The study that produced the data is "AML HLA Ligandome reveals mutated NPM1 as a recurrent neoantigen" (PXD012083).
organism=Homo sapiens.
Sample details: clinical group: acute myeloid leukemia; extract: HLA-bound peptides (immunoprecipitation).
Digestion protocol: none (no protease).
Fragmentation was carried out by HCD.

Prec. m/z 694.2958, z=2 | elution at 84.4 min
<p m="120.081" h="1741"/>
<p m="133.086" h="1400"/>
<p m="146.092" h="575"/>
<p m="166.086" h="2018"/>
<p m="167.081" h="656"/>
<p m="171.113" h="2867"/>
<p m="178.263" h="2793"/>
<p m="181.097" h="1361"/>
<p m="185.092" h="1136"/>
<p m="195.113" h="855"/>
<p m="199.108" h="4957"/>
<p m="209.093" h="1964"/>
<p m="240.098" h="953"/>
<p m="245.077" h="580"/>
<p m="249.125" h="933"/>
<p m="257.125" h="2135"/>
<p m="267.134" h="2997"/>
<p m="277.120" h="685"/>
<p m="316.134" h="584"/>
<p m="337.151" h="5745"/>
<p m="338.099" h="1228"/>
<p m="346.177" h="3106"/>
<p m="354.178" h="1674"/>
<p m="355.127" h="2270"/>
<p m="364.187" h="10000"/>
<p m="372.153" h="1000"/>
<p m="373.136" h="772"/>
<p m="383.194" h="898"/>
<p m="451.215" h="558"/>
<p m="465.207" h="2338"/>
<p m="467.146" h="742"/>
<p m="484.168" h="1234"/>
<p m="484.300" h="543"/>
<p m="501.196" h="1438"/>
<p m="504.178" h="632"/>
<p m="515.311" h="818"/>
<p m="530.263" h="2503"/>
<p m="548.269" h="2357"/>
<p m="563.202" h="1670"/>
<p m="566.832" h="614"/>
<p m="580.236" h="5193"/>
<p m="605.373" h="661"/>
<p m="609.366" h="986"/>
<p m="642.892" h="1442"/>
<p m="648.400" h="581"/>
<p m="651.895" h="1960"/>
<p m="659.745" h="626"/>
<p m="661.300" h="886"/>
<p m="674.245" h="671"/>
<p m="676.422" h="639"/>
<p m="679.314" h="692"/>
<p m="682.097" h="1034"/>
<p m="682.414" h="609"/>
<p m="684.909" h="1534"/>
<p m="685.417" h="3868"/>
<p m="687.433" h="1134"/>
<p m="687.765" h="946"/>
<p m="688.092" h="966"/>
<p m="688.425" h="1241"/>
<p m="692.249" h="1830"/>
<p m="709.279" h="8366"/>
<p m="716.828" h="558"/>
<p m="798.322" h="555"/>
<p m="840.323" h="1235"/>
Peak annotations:
y3	364.19
b6	709.28
b3	337.15
b5	580.24
internal PT	199.11
y3-H2O	346.18
y2	267.13
internal PT-CO	171.11
y5-H2O	530.26
y5	548.27
b4	465.21
internal QDE-H2O	355.13
internal QQ	257.13
y1	166.09
b2	209.09
b6-NH3	692.25
Imm-F	120.08
internal PQQ	354.18
internal QQDE	501.20
a2	181.10
b7	840.32
internal PS	185.09
internal QQD	372.15
y2-H2O	249.13
internal PSPT	383.19
y6-H2O	661.30
internal QDE	373.14
y6	679.31
internal PS-H2O	167.08
internal QDEM	504.18
internal MPS	316.13
internal DE	245.08
y4	451.22
Best match: (-17.03)-QPQQDEMPSPTF (firm)
Mods: cyclisation to pyroglutamate on the N-terminus
Chemical formula: C60H86N14O22S
Precursor mass error: +0.6 ppm
Matched intensity: 69%
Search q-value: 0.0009
Protein match: Apolipoprotein C-II (APOC2, P02655)
Residues: 25-36
Taxon: Homo sapiens
Measured neutral mass: 1386.577 Da